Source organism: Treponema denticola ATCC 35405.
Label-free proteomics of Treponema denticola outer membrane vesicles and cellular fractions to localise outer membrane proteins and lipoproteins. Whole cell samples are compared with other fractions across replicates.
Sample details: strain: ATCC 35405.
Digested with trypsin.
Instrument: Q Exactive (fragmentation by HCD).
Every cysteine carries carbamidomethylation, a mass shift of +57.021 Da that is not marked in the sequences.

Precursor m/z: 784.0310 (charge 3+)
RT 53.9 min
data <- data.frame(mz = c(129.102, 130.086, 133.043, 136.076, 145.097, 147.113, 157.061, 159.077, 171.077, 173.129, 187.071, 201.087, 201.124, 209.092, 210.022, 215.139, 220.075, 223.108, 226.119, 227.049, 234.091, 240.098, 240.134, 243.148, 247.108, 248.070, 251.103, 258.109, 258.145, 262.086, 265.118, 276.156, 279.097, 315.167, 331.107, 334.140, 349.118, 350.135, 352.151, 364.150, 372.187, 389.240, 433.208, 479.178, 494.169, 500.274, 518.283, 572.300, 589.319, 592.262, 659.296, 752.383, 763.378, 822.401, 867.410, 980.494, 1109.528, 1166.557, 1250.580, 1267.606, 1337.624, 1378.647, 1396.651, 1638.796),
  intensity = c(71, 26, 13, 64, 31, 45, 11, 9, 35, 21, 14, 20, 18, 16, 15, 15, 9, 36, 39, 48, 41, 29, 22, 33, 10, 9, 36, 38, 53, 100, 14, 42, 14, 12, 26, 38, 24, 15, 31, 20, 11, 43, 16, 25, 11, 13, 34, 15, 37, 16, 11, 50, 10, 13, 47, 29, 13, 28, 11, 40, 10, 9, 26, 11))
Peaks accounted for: 147.113 y1; 276.156 y2; 389.240 y3; 518.283 y4; 589.319 y5; 752.383 y6; 867.410 y7; 980.494 y8; 1109.528 y9; 1166.557 y10; 1267.606 y11; 1396.651 y12; 1638.796 y14; 262.086 b2; 349.118 b3; 129.102 y1-H2O; 130.086 y1-NH3; 258.145 y2-H2O; 500.274 y4-H2O; 1250.580 y11-NH3; 1378.647 y12-H2O; 331.107 b3-H2O; 494.169 b4-H2O; 234.091 a2; 159.077 TG internal; 173.129 TV-CO internal; 187.071 GE internal; 201.087 AE internal; 201.124 TV internal; 220.075 CS-CO internal; 223.108 SY-CO internal; 243.148 NK internal; 247.108 YT-H2O internal; 248.070 CS internal; 251.103 SY internal; 265.118 YT internal; 279.097 DY internal; 315.167 TVN internal; 334.140 SYT-H2O internal; 350.135 DYA internal; 352.151 SYT internal; 364.150 YAE internal; 372.187 NKE internal; 479.178 DYAE internal; 133.043 imm C(cam); 136.076 imm Y
Proposed peptide: TCSYTVNKETGELDYAEIEK
Posterior probability: 0.99
Alternative assignments: none found
Modified residues: only the fixed ones
Formula: C100H156N24O39S
Theoretical neutral mass: 2349.0682 Da
Error: +1.3 ppm
Matched intensity: 77%
Bond coverage: 15 of 19
Source protein: Serine hydroxymethyltransferase (glyA, Q73JA7)
Protein positions: 203-222
Observed mass: 2349.071 Da
Stretches of unproven order: T1-C2, Y4-V6, N7-K8